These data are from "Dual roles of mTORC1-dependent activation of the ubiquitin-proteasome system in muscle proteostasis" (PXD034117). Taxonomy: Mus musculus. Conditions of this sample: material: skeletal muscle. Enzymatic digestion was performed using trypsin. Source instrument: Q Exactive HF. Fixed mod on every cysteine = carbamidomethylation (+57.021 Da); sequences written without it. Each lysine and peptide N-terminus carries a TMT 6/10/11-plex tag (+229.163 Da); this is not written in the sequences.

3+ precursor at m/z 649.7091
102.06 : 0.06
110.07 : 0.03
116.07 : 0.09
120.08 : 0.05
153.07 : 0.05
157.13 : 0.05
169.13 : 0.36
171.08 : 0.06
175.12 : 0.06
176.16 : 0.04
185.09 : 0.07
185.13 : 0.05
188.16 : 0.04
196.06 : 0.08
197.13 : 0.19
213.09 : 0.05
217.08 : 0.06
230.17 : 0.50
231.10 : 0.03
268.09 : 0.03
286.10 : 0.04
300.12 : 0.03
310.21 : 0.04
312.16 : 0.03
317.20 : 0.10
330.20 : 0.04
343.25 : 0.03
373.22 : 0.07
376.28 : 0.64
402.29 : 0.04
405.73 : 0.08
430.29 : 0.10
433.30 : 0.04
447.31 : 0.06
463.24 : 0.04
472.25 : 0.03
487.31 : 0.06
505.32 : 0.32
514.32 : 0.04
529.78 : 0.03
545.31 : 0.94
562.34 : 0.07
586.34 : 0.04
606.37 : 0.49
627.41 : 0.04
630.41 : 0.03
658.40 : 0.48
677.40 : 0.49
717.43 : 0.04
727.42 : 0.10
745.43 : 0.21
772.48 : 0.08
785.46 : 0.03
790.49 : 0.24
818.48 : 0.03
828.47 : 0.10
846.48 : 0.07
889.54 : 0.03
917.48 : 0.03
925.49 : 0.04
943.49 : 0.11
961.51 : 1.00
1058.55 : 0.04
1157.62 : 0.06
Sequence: SLDLSTDPVLATEK
Posterior probability: 99%
PTMs: only the fixed ones | Molecular formula: C80[13C]8H149N17[15N]2O29 | Precursor error: +4.0 ppm | Backbone bonds with an ion: 13 of 13 | Species: Mus musculus | Neutral mass: 1946.105 Da | Residues whose order the peaks leave open: none
Peaks accounted for: 961.51 (b7), 545.31 (b3), 376.28 (y1), 230.17 (tag ion), 677.40 (y4), 606.37 (y3), 658.40 (b4), 169.13 (PV-CO internal), 505.32 (y2), 790.49 (y5), 745.43 (b5), 197.13 (PV internal), 943.49 (b7-H2O), 317.20 (b1), 727.42 (b5-H2O), 430.29 (b2), 828.47 (b6-H2O), 772.48 (y5-H2O), 185.09 (DP-CO internal), 846.48 (b6), 1157.62 (b9), 102.06 (immonium E), 217.08 (TD internal), 487.31 (y2-H2O), 213.09 (DP internal), 157.13 (LA-CO internal), 185.13 (LA internal), 1058.55 (b8), 717.43 (a5), 402.29 (a2), 310.21 (PVL internal), 330.20 (y4-H2O²⁺), 630.41 (a4), 231.10 (TE internal), 818.48 (a6), 312.16 (DPV internal)